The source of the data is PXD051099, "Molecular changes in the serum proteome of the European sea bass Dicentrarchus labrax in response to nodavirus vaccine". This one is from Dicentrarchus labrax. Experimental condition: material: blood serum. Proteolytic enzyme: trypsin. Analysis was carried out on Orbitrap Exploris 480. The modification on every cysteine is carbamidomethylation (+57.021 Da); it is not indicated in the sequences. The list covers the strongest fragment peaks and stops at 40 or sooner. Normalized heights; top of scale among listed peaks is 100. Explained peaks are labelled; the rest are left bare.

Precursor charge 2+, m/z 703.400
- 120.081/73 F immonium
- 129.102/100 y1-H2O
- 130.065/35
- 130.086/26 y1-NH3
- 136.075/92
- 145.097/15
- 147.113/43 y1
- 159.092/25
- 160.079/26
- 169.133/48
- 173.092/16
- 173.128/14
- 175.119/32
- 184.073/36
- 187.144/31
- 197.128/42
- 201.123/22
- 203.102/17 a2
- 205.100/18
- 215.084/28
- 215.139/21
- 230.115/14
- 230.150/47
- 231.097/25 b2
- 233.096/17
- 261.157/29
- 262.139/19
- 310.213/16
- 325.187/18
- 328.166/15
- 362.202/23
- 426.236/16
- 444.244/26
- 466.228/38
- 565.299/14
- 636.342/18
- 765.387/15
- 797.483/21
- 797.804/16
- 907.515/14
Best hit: TEINDLLTVIFK - 0.60
Precursor neutral mass: 1404.785 Da